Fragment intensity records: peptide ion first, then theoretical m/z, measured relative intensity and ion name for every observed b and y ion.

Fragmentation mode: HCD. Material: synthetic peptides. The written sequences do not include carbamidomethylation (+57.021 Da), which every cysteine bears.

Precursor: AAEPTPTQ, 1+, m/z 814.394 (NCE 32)
143.081,6.0 b2
147.076,16.0 y1
248.124,13.0 y2
272.124,5.0 b3
345.177,100.0 y3
446.225,7.0 y4
470.225,5.0 b5
543.277,34.0 y5

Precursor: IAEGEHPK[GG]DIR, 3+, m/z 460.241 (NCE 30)
175.119,4.0 y1
185.128,15.0 b2
288.203,74.0 y2
371.714,5.0 y5++
403.230,2.0 y3
440.243,18.0 y6++
504.765,2.0 y7++
533.275,20.0 y8++
597.797,39.0 y9++
633.315,100.0 y10++
645.368,2.0 y4
742.421,52.0 y5
879.480,6.0 y6
1065.544,3.0 y8

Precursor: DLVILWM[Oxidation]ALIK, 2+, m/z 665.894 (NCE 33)
147.113,24.0 y1
229.118,100.0 b2
260.197,11.0 y2
328.187,61.0 b3
373.281,7.0 y3
441.271,19.0 b4
444.318,10.0 y4
445.762,3.0 y7++
554.355,4.0 b5
591.353,12.0 y5
777.433,46.0 y6
890.517,34.0 y7
1003.601,28.0 y8
1102.669,6.0 y9

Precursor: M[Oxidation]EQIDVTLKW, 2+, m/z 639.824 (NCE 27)
205.097,100.0 y1
277.085,49.0 b2
333.192,83.0 y2
405.144,58.0 b3
446.276,12.0 y3
518.228,24.0 b4
537.779,14.0 b9++
547.324,54.0 y4
633.255,38.0 b5
646.392,21.0 y5
732.323,15.0 b6
761.419,56.0 y6
833.371,31.0 b7
874.503,46.0 y7
946.455,18.0 b8
1002.562,55.0 y8
1131.604,27.0 y9

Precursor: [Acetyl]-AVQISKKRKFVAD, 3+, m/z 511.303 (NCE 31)
134.045,29.0 y1
205.082,29.0 y2
213.123,42.0 b2
304.150,3.0 y3
341.182,14.0 b3
432.259,2.0 y7++
451.219,1.0 y4
454.266,2.0 b4
496.306,9.0 y8++
539.822,53.0 y9++
541.346,4.0 b9++
579.314,2.0 y5
596.364,100.0 y10++
614.880,3.0 b10++
660.393,85.0 y11++
664.414,14.0 b11++
699.933,10.0 b12++
709.928,39.0 y12++
735.415,3.0 y6
863.510,4.0 y7
991.605,2.0 y8
1078.637,8.0 y9
1191.721,2.0 y10

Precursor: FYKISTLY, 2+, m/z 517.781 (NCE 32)
182.081,100.0 y1
295.165,12.0 y2
311.139,6.0 b2
370.703,3.0 b6++
439.234,5.0 b3
483.245,3.0 y4
552.318,21.0 b4
639.350,4.0 b5
724.424,24.0 y6
740.398,32.0 b6
853.482,10.0 b7
887.487,8.0 y7

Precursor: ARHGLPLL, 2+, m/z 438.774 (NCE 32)
132.102,8.0 y1
228.146,3.0 b2
245.186,5.0 y2
268.159,15.0 b5++
316.685,44.0 b6++
342.239,12.0 y3
373.227,3.0 b7++
422.226,13.0 b4
535.310,100.0 b5
745.447,12.0 b7

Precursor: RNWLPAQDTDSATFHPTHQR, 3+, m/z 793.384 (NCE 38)
175.119,17.2 y1
271.151,1.7 b2
303.178,5.2 y2
319.672,5.2 y5++
388.202,8.6 y6++
440.236,5.2 y3
457.231,8.6 b3
541.284,8.6 y4
570.315,60.4 b4
591.294,3.4 y10++
638.337,100.0 y5
738.405,15.5 b6
775.396,25.9 y6
866.463,8.6 b7
922.464,12.1 y7
981.490,15.5 b8
1023.512,12.1 y8
1094.549,3.4 y9
1181.581,6.9 y10
1197.565,13.8 b10
1603.750,3.4 b14

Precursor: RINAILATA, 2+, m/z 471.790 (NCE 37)
191.103,51.0 y2
228.140,1.0 b4++
262.140,3.0 y3
284.682,3.0 b5++
341.224,2.0 b6++
384.235,6.0 b3
455.272,62.0 b4
568.357,100.0 b5
681.441,91.0 b6
752.478,61.0 b7
853.525,2.0 b8

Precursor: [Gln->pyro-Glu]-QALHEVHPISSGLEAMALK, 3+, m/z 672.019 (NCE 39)
147.113,54.0 y1
183.076,3.0 b2
260.197,29.0 y2
296.160,2.0 b3
331.234,23.0 y3
399.698,25.0 b7++
433.219,52.0 b4
448.225,9.0 b8++
462.274,14.0 y4
504.767,10.0 b9++
533.312,13.0 y5
548.283,6.0 b10++
562.262,100.0 b5
591.799,2.0 b11++
620.309,34.0 b12++
661.330,73.0 b6
676.852,13.0 b13++
677.363,8.0 y13++
741.373,22.0 b14++
775.438,2.0 y7
776.891,10.0 b15++
798.389,52.0 b7
832.460,5.0 y8
842.412,1.0 b16++
895.442,2.0 b8
919.492,5.0 y9
1006.524,19.0 y10
1008.526,8.0 b9
1119.608,3.0 y11
1216.661,4.0 y12
1239.612,3.0 b12
1352.696,1.0 b13
1353.719,2.0 y13
1481.738,2.0 b14
1552.775,2.0 b15

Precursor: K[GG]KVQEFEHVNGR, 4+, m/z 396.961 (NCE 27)
175.119,10.0 y1
223.130,13.0 y4++
232.140,12.0 y2
291.659,47.0 y5++
292.164,10.0 b6+++
346.183,99.0 y3
356.180,19.0 y6++
405.535,4.0 y10+++
429.714,49.0 y7++
445.252,100.0 y4
448.234,33.0 y11+++
494.236,56.0 y8++
558.265,22.0 y9++
582.311,42.0 y5
607.799,69.0 y10++
671.847,73.0 y11++
711.353,22.0 y6
858.422,12.0 y7
987.464,13.0 y8
1115.523,3.0 y9

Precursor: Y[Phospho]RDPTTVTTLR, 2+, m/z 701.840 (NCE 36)
175.119,51.0 y1
288.203,9.0 y2
389.251,7.0 y3
400.138,17.0 b2
444.761,4.0 y8++
457.194,3.0 b7++
490.298,21.0 y4
507.718,4.0 b8++
515.165,80.0 b3
580.325,3.0 y10++
589.367,12.0 y5
690.414,16.0 y6
713.265,5.0 b5
791.462,7.0 y7
814.313,8.0 b6
888.515,100.0 y8
913.382,6.0 b7
1003.542,16.0 y9
1014.429,2.0 b8
1115.477,2.0 b9
1228.561,2.0 b10

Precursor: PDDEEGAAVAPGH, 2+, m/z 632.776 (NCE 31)
156.077,38.0 y1
213.087,8.0 b2
213.098,9.0 y2
310.151,100.0 y3
328.114,25.0 b3
381.188,32.0 y4
457.157,18.0 b4
480.257,8.0 y5
551.294,8.0 y6
586.199,11.0 b5
622.331,3.0 y7
679.352,14.0 y8
714.258,7.0 b7
785.295,14.0 b8
808.395,7.0 y9
884.363,8.0 b9
937.437,4.0 y10
955.400,7.0 b10
1052.464,4.0 y11
1167.491,7.0 y12

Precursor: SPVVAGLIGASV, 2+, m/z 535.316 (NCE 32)
118.086,31.0 y1
185.092,9.0 b2
205.118,100.0 y2
276.155,1.0 y3
284.160,22.0 b3
333.177,4.0 y4
383.229,15.0 b4
446.261,4.0 y5
454.266,12.0 b5
511.287,20.0 b6
624.372,56.0 b7
737.456,16.0 b8
794.477,26.0 b9
865.514,7.0 b10
952.546,2.0 b11